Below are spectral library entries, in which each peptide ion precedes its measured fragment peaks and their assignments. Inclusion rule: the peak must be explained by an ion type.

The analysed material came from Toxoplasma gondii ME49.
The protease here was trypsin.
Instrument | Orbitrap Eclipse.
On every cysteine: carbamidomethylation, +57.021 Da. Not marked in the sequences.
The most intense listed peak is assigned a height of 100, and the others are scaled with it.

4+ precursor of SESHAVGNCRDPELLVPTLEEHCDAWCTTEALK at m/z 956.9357
mz[110.071] = 28 imm. H / mz[129.102] = 21 y1-H2O / mz[130.086] = 13 y1-NH3 / mz[147.113] = 19 y1 / mz[189.087] = 14 a2 / mz[217.081] = 14 b2 / mz[225.098] = 20 int(SH) / mz[260.198] = 16 y2 / mz[296.136] = 14 int(SHA) / mz[331.237] = 22 y3 /
mz[340.191] = 12 int(PEL) / mz[413.177] = 29 a4 / mz[423.166] = 22 b4-H2O / mz[441.175] = 27 b4 / mz[512.212] = 39 b5 / mz[607.261] = 43 b11²⁺ / mz[611.283] = 31 b6 / mz[662.372] = 22 y6 / mz[720.307] = 28 b13²⁺ / mz[746.330] = 22 y12²⁺ /
mz[776.849] = 74 b14²⁺ / mz[822.399] = 25 y7 / mz[833.385] = 71 b15²⁺ / mz[882.923] = 79 b16²⁺ / mz[902.927] = 24 y31⁴⁺ / mz[916.093] = 20 b24³⁺ / mz[952.445] = 15 p-H2O⁴⁺ / mz[952.686] = 18 p-NH3⁴⁺ / mz[1030.958] = 100 y17²⁺ / mz[1072.167] = 36 y27³⁺ /
mz[1079.524] = 30 y9 / mz[1080.481] = 21 y18²⁺ / mz[1105.179] = 30 y28³⁺ / mz[1128.867] = 35 y29³⁺ / mz[1194.548] = 20 y10 / mz[1354.580] = 51 y11 / mz[1355.614] = 21 y23-NH3²⁺
Probability correct: 99%

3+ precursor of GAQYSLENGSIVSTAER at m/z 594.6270
mz[101.071] = 14 a2 / mz[129.066] = 8 b2 / mz[136.075] = 5 imm. Y / mz[173.129] = 11 int(SL-CO) / mz[175.119] = 16 y1 / mz[187.106] = 3 int(VS) / mz[201.123] = 4 int(SL) / mz[243.135] = 5 int(LE) / mz[257.125] = 15 b3 / mz[304.160] = 4 y2 /
mz[375.200] = 7 y3 / mz[458.244] = 3 y4-H2O / mz[476.248] = 17 y4 / mz[545.275] = 3 y5-H2O / mz[546.257] = 3 y5-NH3 / mz[563.280] = 100 y5 / mz[602.303] = 4 b6-H2O / mz[644.342] = 5 y6-H2O / mz[662.348] = 89 y6 / mz[749.348] = 4 b7 /
mz[775.432] = 25 y7 / mz[862.469] = 6 y8 / mz[919.490] = 9 y9 / mz[989.430] = 7 b10-H2O / mz[1007.437] = 5 b10 / mz[1015.504] = 4 y10-H2O / mz[1033.532] = 10 y10 / mz[1144.558] = 4 y11-H2O / mz[1145.543] = 3 y11-NH3 / mz[1162.570] = 5 y11
Probability correct: 99%

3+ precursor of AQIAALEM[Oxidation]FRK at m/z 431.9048
mz[102.055] = 21 imm. E / mz[120.081] = 100 imm. F / mz[129.102] = 47 y1-H2O / mz[130.086] = 29 y1-NH3 / mz[147.113] = 43 y1 / mz[183.076] = 73 b2-NH3 / mz[200.103] = 70 b2 / mz[256.165] = 20 int(IAA) / mz[296.160] = 23 b3-NH3 / mz[367.198] = 21 b4-NH3 /
mz[388.228] = 20 y6-CH4SO²⁺ / mz[420.226] = 42 y6²⁺ / mz[423.745] = 28 y7-CH4SO²⁺ / mz[450.282] = 17 y3 / mz[455.742] = 37 y7²⁺ / mz[459.263] = 19 y8-CH4SO²⁺ / mz[491.267] = 43 y8²⁺ / mz[533.321] = 35 y4-CH4SO / mz[597.319] = 32 y4 / mz[662.358] = 66 y5-CH4SO /
mz[726.363] = 80 y5 / mz[775.450] = 60 y6-CH4SO / mz[839.443] = 40 y6 / mz[846.484] = 67 y7-CH4SO / mz[910.486] = 54 y7 / mz[917.518] = 50 y8-CH4SO / mz[981.517] = 36 y8
Probability correct: 99%

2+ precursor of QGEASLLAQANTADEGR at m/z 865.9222
mz[168.077] = 5 b2-H2O / mz[175.119] = 10 y1 / mz[186.089] = 4 b2 / mz[232.141] = 14 y2 / mz[297.118] = 6 b3-H2O / mz[298.103] = 12 b3-NH3 / mz[315.131] = 9 b3 / mz[361.184] = 29 y3 / mz[369.140] = 11 b4-NH3 / mz[455.194] = 5 b5-H2O /
mz[456.174] = 10 b5-NH3 / mz[476.212] = 7 y4 / mz[547.250] = 6 y5 / mz[569.252] = 6 b6-NH3 / mz[762.337] = 10 y7 / mz[833.378] = 31 y8 / mz[856.918] = 18 p-H2O²⁺ / mz[943.427] = 7 y9-H2O / mz[944.401] = 10 y9-NH3 / mz[961.437] = 31 y9 /
mz[1032.474] = 100 y10 / mz[1128.520] = 10 y11-NH3 / mz[1145.558] = 53 y11 / mz[1258.644] = 18 y12 / mz[1345.667] = 28 y13 / mz[1416.704] = 15 y14
Probability correct: 99%